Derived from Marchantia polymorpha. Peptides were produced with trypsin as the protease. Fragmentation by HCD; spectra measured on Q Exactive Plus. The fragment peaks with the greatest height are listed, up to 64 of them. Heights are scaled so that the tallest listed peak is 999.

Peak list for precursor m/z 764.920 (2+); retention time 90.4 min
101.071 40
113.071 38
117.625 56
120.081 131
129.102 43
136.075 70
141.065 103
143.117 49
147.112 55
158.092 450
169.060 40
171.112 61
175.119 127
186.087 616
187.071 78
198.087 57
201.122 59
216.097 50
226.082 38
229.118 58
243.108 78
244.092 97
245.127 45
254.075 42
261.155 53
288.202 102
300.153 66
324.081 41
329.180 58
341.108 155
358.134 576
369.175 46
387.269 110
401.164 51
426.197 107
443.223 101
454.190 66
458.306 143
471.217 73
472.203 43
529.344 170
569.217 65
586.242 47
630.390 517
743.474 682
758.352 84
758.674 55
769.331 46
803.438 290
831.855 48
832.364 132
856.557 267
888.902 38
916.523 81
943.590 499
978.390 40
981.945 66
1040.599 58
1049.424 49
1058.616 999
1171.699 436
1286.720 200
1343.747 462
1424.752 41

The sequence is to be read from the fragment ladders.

Neutral mass 1527.825 Da (precursor m/z 764.920, 2+).

y series, C-terminal residue first, counted from water plus a proton (19.018):
y1 175.119: +156.101 = R
y2 288.202: +113.083 = L/I
y3 387.269: +99.067 = V
y4 458.306: +71.037 = A
y5 529.344: +71.038 = A
y6 630.390: +101.046 = T
y7 743.474: +113.084 = L/I
y8 856.557: +113.083 = L/I
y9 943.590: +87.033 = S
y10 1058.616: +115.026 = D
y11 1171.699: +113.083 = L/I
y12 1286.720: +115.021 = D
y13 1343.747: +57.027 = G
Remainder from the last y ion to MH+: 185.09 = possibly A + N, or G + Q

Beginning at a proton (1.007), read the b ions from the N-terminus:
b2 186.087: +185.080 = possibly A + N, or G + Q
b3 243.108: +57.021 = G
b4 358.134: +115.026 = D
b5 471.217: +113.083 = L/I
b6 586.242: +115.025 = D

Together the steps give <gap 185.080>GDLDSLLTAAVLR, with each open stretch written as its mass. L is written for L/I.

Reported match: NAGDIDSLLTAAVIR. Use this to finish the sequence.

NA accounts for the 185.080 gap (calc. 185.080).
Total: 1527.826 Da calculated, 1527.825 Da from the precursor.

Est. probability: 99%
Marked peaks:
| m/z | ion |
|---|---|
| 143.117 | int. AV-CO |
| 158.092 | a2 |
| 169.060 | b2-NH3 |
| 171.112 | int. AV |
| 175.119 | y1 |
| 186.087 | b2 |
| 201.122 | int. SL |
| 226.082 | b3-NH3 |
| 229.118 | int. DI |
| 243.108 | b3 |
| 244.092 | int. AGD |
| 288.202 | y2 |
| 341.108 | b4-NH3 |
| 358.134 | b4 |
| 387.269 | y3 |
| 401.164 | int. GDID |
| 443.223 | a5 |
| 454.190 | b5-NH3 |
| 458.306 | y4 |
| 471.217 | b5 |
| 529.344 | y5 |
| 569.217 | b6-NH3 |
| 586.242 | b6 |
| 630.390 | y6 |
| 743.474 | y7 |
| 769.331 | b8-NH3 |
| 856.557 | y8 |
| 943.590 | y9 |
| 1040.599 | y10-H2O |
| 1058.616 | y10 |
| 1171.699 | y11 |
| 1286.720 | y12 |
| 1343.747 | y13 |